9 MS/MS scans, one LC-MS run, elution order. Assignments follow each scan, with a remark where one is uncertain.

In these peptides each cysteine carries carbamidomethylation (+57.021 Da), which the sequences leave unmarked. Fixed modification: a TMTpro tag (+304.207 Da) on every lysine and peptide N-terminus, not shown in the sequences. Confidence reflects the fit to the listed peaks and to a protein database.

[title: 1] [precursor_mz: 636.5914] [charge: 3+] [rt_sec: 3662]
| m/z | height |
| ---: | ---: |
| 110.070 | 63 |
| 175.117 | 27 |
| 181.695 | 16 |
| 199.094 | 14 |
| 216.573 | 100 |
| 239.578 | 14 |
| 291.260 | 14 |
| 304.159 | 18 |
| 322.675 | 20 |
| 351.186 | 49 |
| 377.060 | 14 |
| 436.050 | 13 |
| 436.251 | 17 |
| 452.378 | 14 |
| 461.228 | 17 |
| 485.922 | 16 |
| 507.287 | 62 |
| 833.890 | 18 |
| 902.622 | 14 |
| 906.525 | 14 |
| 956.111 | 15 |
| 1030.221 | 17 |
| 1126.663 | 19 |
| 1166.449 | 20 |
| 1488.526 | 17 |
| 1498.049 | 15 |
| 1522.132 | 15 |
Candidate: MAHGYGEES[+79.9663]EEER (confidence 99%)
Intensity explained: 45%; From protein: Secretogranin-1 (CHGB, P05060); Protein positions: 397-409; Order not fixed by the main ion series: Y5-G6, E7-E11
Assignments: 175.117 (y1), 304.159 (y2), 436.251 (b1), 507.287 (b2), 322.675 (b3++), 351.186 (b4++), 461.228 (b6++), 1166.449 (y10-H3PO4), 110.070 (immonium H)

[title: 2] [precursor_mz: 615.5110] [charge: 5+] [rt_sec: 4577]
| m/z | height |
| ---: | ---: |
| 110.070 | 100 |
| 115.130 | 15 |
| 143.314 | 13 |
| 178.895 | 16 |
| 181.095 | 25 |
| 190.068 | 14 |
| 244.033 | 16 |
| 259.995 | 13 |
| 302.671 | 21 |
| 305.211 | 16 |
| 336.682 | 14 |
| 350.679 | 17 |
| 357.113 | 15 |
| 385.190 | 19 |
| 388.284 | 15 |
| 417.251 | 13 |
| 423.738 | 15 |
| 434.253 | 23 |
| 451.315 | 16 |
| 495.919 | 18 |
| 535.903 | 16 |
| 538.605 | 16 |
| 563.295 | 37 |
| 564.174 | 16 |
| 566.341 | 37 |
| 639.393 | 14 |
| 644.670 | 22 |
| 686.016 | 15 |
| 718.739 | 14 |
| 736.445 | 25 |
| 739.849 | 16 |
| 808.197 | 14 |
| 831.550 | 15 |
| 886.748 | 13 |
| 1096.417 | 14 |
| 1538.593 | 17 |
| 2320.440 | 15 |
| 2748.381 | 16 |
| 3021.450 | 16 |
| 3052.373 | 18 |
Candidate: EEHS[+79.9663]SKVQTSLCPAHQDK (confidence 45%); alternatively EEHSS[+79.9663]KVQTSLCPAHQDK (confidence 15%); alternatively EEHSSKVQTS[+79.9663]LCPAHQDK (confidence 15%); alternatively EEHSSKVQT[+79.9663]SLCPAHQDK (confidence 10%)
Too few site-determining ions to place the modification firmly.
From protein: Semenogelin-1 (SEMG1, P04279); Protein positions: 228-245
Assignments, taking the likeliest candidate: 451.315 (y1), 566.341 (y2), 434.253 (b1), 563.295 (b2), 350.679 (b3++), 495.919 (b7+++), 538.605 (b8+++), 385.190 (b4-H3PO4++), 110.070 (immonium H), 305.211 (cleaved tag)

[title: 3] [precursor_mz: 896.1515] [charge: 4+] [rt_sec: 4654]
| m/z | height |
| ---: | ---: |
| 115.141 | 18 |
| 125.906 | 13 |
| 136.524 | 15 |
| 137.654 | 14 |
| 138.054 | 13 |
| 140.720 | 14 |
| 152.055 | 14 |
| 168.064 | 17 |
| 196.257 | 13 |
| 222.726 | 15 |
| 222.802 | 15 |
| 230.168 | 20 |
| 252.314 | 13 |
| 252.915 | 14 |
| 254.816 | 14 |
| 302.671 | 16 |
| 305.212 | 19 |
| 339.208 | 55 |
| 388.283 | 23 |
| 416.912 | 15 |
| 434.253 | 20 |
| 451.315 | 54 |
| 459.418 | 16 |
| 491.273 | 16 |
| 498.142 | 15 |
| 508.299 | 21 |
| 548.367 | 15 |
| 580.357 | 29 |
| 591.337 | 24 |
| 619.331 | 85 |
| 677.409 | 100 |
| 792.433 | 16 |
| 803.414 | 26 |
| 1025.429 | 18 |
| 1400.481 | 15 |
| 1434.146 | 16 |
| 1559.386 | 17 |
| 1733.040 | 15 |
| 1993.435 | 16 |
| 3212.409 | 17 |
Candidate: EGQPSPADEKGNDSDGEGES[+79.9663]DDPEK (confidence 45%); alternatively EGQPSPADEKGNDS[+79.9663]DGEGESDDPEK (confidence 35%); alternatively EGQPS[+79.9663]PADEKGNDSDGEGESDDPEK (confidence 5%)
Too few site-determining ions to place the modification firmly.
From protein: Vacuolar protein sorting-associated protein 4B (VPS4B, O75351); Protein positions: 89-113
Assignments, taking the likeliest candidate: 451.315 (y1), 580.357 (y2), 677.409 (y3), 339.208 (y3++), 792.433 (y4), 434.253 (b1), 491.273 (b2), 619.331 (b3), 803.414 (b5), 591.337 (a3), 305.212 (cleaved tag)

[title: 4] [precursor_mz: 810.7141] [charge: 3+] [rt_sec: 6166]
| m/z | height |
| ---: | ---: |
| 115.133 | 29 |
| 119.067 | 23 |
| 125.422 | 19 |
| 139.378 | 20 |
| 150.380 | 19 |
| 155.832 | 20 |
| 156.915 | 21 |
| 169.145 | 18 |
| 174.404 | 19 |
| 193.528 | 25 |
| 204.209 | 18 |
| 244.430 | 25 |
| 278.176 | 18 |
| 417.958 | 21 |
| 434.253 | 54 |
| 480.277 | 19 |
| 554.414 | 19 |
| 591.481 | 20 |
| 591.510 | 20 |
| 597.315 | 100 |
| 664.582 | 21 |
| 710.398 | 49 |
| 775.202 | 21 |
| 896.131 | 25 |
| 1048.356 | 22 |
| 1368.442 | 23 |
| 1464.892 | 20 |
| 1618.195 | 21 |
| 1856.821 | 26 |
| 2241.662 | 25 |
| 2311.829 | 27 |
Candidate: EYIPGQPPLSQSSDSS[+79.9663]PTR (confidence 20%); alternatively EYIPGQPPLSQSSDS[+79.9663]SPTR (confidence 10%); alternatively EYIPGQPPLSQSS[+79.9663]DSSPTR (confidence 10%); alternatively EYIPGQPPLSQS[+79.9663]SDSSPTR (confidence 5%)
Too few site-determining ions to place the modification firmly.
Assignments, taking the likeliest candidate: 434.253 (b1), 597.315 (b2), 710.398 (b3)

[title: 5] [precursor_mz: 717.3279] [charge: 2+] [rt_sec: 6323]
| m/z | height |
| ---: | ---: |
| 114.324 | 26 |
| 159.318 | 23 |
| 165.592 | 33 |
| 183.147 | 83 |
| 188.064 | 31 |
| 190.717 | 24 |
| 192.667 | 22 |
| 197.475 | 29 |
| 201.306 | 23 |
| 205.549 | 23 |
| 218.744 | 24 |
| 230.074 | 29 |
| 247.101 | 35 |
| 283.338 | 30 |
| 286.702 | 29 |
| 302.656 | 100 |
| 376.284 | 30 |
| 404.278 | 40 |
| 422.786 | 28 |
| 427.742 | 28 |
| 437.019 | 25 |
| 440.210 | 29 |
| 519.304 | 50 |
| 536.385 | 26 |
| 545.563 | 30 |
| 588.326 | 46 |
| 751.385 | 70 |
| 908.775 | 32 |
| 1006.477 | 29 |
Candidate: VDS[+79.9663]YQPLNN (confidence 98%)
Intensity explained: 32%; From protein: Sperm-associated antigen 6 (SPAG6, O75602); Protein positions: 501-509; Order not fixed by the main ion series: S3-L7
Assignments: 247.101 (y2), 404.278 (b1), 519.304 (b2), 230.074 (y2-NH3), 440.210 (y4-NH3), 588.326 (b3-H3PO4), 751.385 (b4-H3PO4), 376.284 (a1)

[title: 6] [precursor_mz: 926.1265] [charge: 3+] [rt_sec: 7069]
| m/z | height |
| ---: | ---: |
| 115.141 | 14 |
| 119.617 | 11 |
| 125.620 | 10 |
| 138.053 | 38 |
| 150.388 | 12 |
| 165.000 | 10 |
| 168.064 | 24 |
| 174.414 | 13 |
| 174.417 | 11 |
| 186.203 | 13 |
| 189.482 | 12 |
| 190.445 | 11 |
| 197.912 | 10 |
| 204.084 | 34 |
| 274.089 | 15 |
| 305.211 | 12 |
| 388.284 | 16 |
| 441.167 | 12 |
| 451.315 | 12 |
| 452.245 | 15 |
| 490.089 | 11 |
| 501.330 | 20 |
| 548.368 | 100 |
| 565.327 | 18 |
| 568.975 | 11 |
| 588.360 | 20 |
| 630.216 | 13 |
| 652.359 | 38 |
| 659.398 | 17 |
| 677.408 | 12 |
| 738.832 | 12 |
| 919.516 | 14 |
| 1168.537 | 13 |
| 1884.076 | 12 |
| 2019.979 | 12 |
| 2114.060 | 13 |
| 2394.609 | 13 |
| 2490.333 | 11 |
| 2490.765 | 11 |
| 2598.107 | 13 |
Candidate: M[+15.9949]ISPGLCQQNS[+79.9663]QELLEPK (confidence 90%)
Intensity explained: 42%; From protein: Ciliary microtubule inner protein 6 (CIMIP6, Q8N5S3); Protein positions: 218-235; Order not fixed by the main ion series: P4-L6, C7-L15
Assignments: 451.315 (y1), 548.368 (y2), 677.408 (y3), 452.245 (b1), 565.327 (b2), 652.359 (b3), 919.516 (b6), 659.398 (y3-H2O), 2114.060 (y16-H3PO4), 501.330 (b2-CH4SO), 588.360 (b3-CH4SO), 305.211 (cleaved tag)

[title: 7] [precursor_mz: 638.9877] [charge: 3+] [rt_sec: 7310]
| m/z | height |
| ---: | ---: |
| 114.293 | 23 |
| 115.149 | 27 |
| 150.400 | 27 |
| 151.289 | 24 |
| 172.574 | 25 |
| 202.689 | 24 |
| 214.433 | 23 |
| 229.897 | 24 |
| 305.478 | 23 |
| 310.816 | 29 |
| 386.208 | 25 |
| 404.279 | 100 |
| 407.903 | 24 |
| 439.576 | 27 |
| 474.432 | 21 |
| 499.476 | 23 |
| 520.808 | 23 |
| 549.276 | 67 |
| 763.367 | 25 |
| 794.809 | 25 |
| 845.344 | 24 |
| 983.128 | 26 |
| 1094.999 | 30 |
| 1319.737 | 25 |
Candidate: VPTANVS[+79.9663]VVDLTCR (confidence 35%); alternatively VPT[+79.9663]ANVSVVDLTCR (confidence 20%)
Too few site-determining ions to place the modification firmly.
Assignments, taking the likeliest candidate: 549.276 (y4), 763.367 (y6), 404.279 (b1)

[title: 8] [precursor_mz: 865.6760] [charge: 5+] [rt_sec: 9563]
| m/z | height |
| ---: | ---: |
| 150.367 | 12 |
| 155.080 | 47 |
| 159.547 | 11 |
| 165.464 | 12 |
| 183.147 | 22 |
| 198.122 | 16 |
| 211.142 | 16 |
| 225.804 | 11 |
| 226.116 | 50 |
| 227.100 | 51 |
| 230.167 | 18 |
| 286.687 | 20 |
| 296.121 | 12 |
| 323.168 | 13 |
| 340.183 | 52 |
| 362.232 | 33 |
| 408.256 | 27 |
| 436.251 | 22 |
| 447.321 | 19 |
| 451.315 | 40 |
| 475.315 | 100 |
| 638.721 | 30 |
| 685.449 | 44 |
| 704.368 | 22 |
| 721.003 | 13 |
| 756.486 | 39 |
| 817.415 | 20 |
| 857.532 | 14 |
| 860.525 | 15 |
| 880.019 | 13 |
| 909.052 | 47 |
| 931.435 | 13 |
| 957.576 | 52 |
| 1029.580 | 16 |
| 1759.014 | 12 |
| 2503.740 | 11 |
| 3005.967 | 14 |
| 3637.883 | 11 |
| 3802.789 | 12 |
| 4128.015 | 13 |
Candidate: GIPLATGDTS[+79.9663]PEPELLPGAPLPPPKEVINGNIK (confidence 80%); alternatively GIPLATGDT[+79.9663]SPEPELLPGAPLPPPKEVINGNIK (confidence 10%)
Too few site-determining ions to place the modification firmly.
From protein: Eukaryotic translation initiation factor 3 subunit G (EIF3G, O75821); Protein positions: 33-65
Assignments, taking the likeliest candidate: 451.315 (y1), 860.525 (y10++), 909.052 (y11++), 957.576 (y12++), 638.721 (y12+++), 362.232 (b1), 475.315 (b2), 685.449 (b4), 756.486 (b5), 857.532 (b6), 1029.580 (b8), 447.321 (a2), 155.080 (internal PG), 183.147 (internal IP-CO), 211.142 (internal IP), 226.116 (internal PGA), 227.100 (internal PE), 323.168 (internal PGAP), 340.183 (internal PEL), 436.251 (internal PGAPL)

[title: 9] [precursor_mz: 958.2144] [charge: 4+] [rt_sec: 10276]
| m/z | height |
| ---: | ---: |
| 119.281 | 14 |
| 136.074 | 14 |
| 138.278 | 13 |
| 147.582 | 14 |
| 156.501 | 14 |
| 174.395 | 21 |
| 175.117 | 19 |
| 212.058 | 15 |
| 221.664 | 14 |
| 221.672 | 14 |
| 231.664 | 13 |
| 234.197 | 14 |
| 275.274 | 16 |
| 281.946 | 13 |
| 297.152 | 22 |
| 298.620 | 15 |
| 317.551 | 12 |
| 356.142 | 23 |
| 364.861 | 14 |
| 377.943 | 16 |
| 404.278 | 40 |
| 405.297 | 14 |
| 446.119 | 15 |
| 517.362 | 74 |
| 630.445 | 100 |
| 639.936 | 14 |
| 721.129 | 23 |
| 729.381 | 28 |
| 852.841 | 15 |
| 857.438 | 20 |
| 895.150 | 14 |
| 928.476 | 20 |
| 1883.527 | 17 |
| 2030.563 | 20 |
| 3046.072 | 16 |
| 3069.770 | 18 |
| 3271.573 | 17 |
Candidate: VLLPAQDQEDPEEFY[+79.9663]VLSETTLAQPQSLER (confidence 25%); alternatively VLLPAQDQEDPEEFYVLS[+79.9663]ETTLAQPQSLER (confidence 15%); alternatively VLLPAQDQEDPEEFYVLSET[+79.9663]TLAQPQSLER (confidence 10%); alternatively VLLPAQDQEDPEEFYVLSETT[+79.9663]LAQPQSLER (confidence 10%)
Too few site-determining ions to place the modification firmly.
Assignments, taking the likeliest candidate: 175.117 (y1), 729.381 (y6), 857.438 (y7), 928.476 (y8), 404.278 (b1), 517.362 (b2), 630.445 (b3), 297.152 (internal PAQ), 356.142 (internal PEE), 136.074 (immonium Y)

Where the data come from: Sample origin: Homo sapiens. Sonication, trypsin digestion (S-trap), TMTpro labelling with global internal standard, Fe(III)-NTA phosphopeptide enrichment, high-pH fractionation, nanoLC (180 min gradient) on Q Exactive HF-X. The digestion used trypsin. For these spectra the fragmentation method was HCD.